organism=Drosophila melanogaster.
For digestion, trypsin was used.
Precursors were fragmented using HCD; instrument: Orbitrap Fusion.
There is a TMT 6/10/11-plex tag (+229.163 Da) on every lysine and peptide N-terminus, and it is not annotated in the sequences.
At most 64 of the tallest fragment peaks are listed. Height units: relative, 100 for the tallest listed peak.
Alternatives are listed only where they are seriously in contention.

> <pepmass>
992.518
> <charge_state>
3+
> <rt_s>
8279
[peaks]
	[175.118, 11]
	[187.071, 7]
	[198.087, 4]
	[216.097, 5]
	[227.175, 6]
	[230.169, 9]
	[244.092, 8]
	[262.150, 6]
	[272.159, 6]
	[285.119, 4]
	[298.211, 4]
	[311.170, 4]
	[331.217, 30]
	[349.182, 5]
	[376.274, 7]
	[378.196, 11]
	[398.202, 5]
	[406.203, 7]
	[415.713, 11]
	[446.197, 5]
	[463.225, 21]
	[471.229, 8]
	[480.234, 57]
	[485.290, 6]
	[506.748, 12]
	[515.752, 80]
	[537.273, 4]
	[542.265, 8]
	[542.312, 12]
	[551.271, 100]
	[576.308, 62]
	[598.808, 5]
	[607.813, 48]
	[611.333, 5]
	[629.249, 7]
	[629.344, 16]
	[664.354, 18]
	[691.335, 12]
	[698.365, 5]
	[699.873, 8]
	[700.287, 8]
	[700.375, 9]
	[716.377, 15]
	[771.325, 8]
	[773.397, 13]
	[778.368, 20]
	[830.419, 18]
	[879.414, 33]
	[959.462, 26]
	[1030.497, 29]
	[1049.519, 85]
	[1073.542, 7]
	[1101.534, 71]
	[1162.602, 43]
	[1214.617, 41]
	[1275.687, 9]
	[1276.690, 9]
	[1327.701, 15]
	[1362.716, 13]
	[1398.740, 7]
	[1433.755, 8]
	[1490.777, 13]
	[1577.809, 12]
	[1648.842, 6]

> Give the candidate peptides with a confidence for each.
TPGGSSGGEAALLASGASLLGLTSDIGGSSR (secure, 99%)

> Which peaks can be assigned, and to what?
ion	m/z
y1	175.118
int. GE	187.071
int. ASG-H2O	198.087
int. ASG	216.097
int. LL	227.175
tag ion	230.169
int. GGE	244.092
y2	262.150
int. LAS	272.159
int. ALL	298.211
b1	331.217
y3	349.182
y4	406.203
y5-NH3	446.197
y5	463.225
b3	485.290
b4	542.312
y6	576.308
b5-H2O	611.333
b5	629.344
y7	691.335
b6-H2O	698.365
b6	716.377
b7	773.397
y8	778.368
b8	830.419
y9	879.414
b9	959.462
b10	1030.497
y11	1049.519
a11	1073.542
b11	1101.534
y12	1162.602
b12	1214.617
y13	1275.687
y13 13C	1276.690
b13	1327.701
y14	1362.716
b14	1398.740
y15	1433.755
y16	1490.777
y17	1577.809
y18	1648.842